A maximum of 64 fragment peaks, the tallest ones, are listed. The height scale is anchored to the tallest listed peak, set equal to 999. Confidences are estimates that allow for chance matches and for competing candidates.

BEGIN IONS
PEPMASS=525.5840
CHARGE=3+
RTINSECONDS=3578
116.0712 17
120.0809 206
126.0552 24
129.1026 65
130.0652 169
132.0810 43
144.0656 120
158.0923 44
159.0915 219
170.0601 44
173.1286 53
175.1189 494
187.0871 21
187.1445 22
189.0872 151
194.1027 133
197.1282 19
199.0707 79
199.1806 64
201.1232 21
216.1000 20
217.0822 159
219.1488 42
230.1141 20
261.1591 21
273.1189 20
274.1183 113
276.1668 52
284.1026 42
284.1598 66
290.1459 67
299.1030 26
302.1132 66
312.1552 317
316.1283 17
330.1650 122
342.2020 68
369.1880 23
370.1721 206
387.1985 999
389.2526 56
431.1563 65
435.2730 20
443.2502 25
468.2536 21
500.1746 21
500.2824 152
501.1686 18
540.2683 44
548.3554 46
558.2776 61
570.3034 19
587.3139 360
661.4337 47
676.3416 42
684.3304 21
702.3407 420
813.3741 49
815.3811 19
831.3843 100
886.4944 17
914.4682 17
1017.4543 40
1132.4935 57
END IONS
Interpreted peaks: 158.0923 [y1-NH3+] | 159.0915 [imm W] | 173.1286 [int. SL-CO] | 175.1189 [y1+] | 189.0872 [a2+] | 194.1027 [y3++] | 199.0707 [b2-H2O+] | 201.1232 [int. SL] | 217.0822 [b2+] | 273.1189 [y2-NH3+] | 274.1183 [int. DW-CO] | 290.1459 [y2+] | 302.1132 [int. DW] | 312.1552 [b3-H2O+] | 316.1283 [int. WE] | 330.1650 [b3+] | 342.2020 [int. ILD] | 369.1880 [y3-H2O+] | 370.1721 [y3-NH3+] | 387.1985 [y3+] | 431.1563 [int. DWE] | 443.2502 [b4+] | 500.2824 [y4+] | 540.2683 [b5-H2O+] | 558.2776 [b5+] | 587.3139 [y5+] | 684.3304 [y6-H2O+] | 702.3407 [y6+] | 813.3741 [y7-H2O+] | 831.3843 [y7+] | 1017.4543 [y8+] | 1132.4935 [y9+]
Sequence: DTILDWEDSLPDR - confident, 99%
Formula: C68H103N17O26; Calculated monoisotopic mass: 1573.7260 Da; Precursor mass error: +2.6 ppm; Intensity explained: 77%; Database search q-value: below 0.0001; From protein: NAD-dependent protein deacylase sirtuin-6 (SIRT6, Q8N6T7); Organism: Homo sapiens; Order not fixed by the main ion series: D1-T2

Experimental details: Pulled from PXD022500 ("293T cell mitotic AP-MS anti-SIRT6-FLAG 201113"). The analysed material came from Homo sapiens. Paclitaxel-arrested 293T cells lysed, anti-FLAG immunoprecipitation, SDS-PAGE, in-gel tryptic digestion; nano-LC C18 120 min gradient, Q Exactive HF-X DDA, ion trap CID MS/MS; Sequest HT/Proteome Discoverer and SAINT scoring. The sample: strain: HEK293T; material: cells; treatment: paclitaxel (mitotic arrest); time: mitosis; medium: DMEM with 10% fetal bovine serum; extract: anti-FLAG immunoprecipitation, in-gel digest. Digestion enzyme: trypsin. Method used for fragmentation: HCD.